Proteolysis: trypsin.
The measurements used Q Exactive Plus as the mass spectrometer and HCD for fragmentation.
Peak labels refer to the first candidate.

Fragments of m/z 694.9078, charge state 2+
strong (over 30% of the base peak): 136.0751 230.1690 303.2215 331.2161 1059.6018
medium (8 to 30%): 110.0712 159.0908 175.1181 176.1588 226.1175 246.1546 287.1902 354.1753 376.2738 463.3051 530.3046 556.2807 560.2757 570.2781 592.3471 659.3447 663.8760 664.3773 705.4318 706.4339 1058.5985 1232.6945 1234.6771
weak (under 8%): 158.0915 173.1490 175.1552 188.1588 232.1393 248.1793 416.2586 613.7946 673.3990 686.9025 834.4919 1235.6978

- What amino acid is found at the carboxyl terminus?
  K, that is, lysine.

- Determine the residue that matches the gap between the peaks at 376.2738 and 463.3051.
  For a gap of 87.0313, the match is serine (S), with residue mass 87.0320.

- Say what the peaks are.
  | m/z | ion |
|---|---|
| 376.2738 | y1 |
| 463.3051 | y2 |
| 592.3471 | y3 |
| 705.4318 | y4 |
| 1058.5985 | y7 |
| 331.2161 | b1 |
| 303.2215 | a1 |
| 354.1753 | internal PQQ |
| 230.1690 | cleaved tag |

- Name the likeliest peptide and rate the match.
  1. [TMT6plex]-TPQQLESK[TMT6plex]	99%

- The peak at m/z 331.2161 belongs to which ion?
  It is b1 at m/z 331.2161: the first residue (T), charge 1+.